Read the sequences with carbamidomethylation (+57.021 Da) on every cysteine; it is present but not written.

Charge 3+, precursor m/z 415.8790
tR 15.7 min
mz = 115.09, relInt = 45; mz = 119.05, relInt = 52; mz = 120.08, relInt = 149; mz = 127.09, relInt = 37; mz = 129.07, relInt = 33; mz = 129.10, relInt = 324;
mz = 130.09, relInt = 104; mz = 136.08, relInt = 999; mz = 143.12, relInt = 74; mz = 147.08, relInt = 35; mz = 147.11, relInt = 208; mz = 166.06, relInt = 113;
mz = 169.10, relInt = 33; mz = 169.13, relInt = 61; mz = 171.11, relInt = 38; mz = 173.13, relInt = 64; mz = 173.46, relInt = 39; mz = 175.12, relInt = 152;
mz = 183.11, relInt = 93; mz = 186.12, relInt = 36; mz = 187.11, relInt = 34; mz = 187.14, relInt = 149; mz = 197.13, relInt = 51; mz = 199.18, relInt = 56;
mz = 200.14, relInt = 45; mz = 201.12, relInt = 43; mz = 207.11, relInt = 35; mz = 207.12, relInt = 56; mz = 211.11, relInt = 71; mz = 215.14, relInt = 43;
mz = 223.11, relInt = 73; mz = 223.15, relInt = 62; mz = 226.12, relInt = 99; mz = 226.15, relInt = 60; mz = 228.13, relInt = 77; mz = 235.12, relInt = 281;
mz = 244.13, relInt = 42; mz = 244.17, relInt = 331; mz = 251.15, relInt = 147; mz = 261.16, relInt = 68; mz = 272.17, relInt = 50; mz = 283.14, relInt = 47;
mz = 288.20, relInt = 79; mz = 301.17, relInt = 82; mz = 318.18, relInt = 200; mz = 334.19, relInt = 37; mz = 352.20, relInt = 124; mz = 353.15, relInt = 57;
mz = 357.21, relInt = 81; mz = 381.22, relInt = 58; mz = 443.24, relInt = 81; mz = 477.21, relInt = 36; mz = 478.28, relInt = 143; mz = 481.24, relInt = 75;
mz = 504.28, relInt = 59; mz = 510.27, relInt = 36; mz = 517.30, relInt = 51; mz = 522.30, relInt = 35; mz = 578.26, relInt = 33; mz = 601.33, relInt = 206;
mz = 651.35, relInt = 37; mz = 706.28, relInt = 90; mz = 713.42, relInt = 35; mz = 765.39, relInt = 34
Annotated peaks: 129.10 is y1-H2O, 130.09 is y1-NH3, 136.08 is Y immonium, 147.11 is y1, 187.14 is a2, 197.13 is b2-H2O, 215.14 is b2, 244.13 is y2-NH3, 261.16 is y2, 318.18 is y3, 334.19 is b3-H2O, 352.20 is b3, 481.24 is y4, 522.30 is b5, 578.26 is y5-NH3, 651.35 is b6, 765.39 is b7
Best candidate: TIHLGENYGNK
Certainty: firm, 99%
Alternatives: none found
Bond coverage: 8 of 10 | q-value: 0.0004 | Protein match: Cytoplasmic alpha-amylase (amyA, P26612) | Precursor neutral mass: 1244.615 Da | Residues the ladder does not order: T1-I2, L4-G5

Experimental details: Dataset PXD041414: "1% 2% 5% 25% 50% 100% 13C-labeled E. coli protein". The sample was sourced from Escherichia coli. Digest: trypsin. The spectra come from Orbitrap Fusion, and fragmentation was by HCD.